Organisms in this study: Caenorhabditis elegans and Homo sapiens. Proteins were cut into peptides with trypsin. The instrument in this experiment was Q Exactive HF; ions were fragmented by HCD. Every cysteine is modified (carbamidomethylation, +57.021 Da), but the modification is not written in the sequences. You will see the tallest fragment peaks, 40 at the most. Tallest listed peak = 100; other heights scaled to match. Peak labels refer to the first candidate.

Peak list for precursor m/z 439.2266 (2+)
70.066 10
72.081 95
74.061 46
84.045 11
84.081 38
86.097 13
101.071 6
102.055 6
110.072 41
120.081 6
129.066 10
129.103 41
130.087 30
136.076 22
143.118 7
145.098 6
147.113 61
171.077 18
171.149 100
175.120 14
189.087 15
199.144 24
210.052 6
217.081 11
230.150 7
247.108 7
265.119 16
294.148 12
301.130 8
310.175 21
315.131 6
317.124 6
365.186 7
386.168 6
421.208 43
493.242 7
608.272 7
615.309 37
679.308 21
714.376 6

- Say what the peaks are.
  147.113 y1 +K; 294.148 y2 +M(ox); 365.186 y3 +A; 493.242 y4 +Q; 608.272 y5 +D; 679.308 y6 +A; 199.144 b2 +VV; 129.103 y1-H2O; 130.087 y1-NH3; 230.150 y2-CH4SO; 615.309 y6-CH4SO; 714.376 y7-CH4SO; 171.149 a2; 315.131 ADQ internal; 386.168 ADQA internal; 72.081 Imm-V; 84.045 Imm-Q-NH3; 84.081 Imm-K-NH3; 101.071 Imm-Q

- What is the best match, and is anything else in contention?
  VVADQAM(ox)K
Confidence: very high, 99%

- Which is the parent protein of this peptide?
  Nicotinic receptor-associated protein 4 (nra-4, H2KYE0, Caenorhabditis elegans), residues 1048 to 1055.

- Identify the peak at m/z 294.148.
  For m/z 294.148, the assignment is y2: the last 2 residues (MK), charge 1+.

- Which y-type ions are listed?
  y1, y2, y3, y4, y5 and y6.

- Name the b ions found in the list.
  b2.